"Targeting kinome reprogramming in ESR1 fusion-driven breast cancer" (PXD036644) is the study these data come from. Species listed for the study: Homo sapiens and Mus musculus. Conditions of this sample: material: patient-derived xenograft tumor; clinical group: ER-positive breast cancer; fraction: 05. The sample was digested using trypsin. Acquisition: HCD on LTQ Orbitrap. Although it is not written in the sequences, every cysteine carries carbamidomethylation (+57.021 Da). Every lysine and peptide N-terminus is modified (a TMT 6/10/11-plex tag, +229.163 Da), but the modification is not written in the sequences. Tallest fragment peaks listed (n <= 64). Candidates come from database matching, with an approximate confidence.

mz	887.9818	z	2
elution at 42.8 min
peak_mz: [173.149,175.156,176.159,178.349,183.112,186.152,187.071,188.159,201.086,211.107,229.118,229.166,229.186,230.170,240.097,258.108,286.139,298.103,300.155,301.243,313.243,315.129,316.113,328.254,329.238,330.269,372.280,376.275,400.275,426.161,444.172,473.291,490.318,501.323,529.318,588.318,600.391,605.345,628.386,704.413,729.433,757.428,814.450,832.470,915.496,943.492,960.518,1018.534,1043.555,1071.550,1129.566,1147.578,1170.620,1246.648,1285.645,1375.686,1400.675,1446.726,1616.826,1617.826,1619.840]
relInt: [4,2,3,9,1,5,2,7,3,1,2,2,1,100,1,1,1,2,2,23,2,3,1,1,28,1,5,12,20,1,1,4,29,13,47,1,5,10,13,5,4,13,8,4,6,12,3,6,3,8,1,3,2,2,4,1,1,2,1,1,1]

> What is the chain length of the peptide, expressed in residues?
Number of residues: 12.

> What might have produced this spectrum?
VAEVEGEQVDNK
Assignment confidence: 0.99

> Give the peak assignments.
m/z 376.28: y1
m/z 490.32: y2
m/z 605.35: y3
m/z 704.41: y4
m/z 832.47: y5
m/z 1018.53: y7
m/z 1147.58: y8
m/z 1246.65: y9
m/z 1375.69: y10
m/z 1446.73: y11
m/z 329.24: b1
m/z 400.28: b2
m/z 529.32: b3
m/z 628.39: b4
m/z 757.43: b5
m/z 814.45: b6
m/z 943.49: b7
m/z 1071.55: b8
m/z 1170.62: b9
m/z 1285.65: b10
m/z 473.29: y2-NH3
m/z 588.32: y3-NH3
m/z 1129.57: y8-H2O
m/z 301.24: a1
m/z 372.28: a2
m/z 501.32: a3
m/z 600.39: a4
m/z 729.43: a5
m/z 915.50: a7
m/z 1043.56: a8
m/z 187.07: internal EG
m/z 201.09: internal AE
m/z 211.11: internal EV-H2O
m/z 229.12: internal EV
m/z 240.10: internal EQ-H2O
m/z 258.11: internal EQ
m/z 286.14: internal VEG
m/z 298.10: internal EGE-H2O
m/z 300.16: internal AEV
m/z 315.13: internal GEQ
m/z 316.11: internal EGE
m/z 444.17: internal EGEQ
m/z 230.17: cleaved tag

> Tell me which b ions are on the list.
b1, b2, b3, b4, b5, b6, b7, b8, b9 and b10.

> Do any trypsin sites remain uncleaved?
None were missed.

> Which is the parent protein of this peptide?
Mitochondrial proton/calcium exchanger protein (LETM1, O95202, Homo sapiens), residues 452 to 463.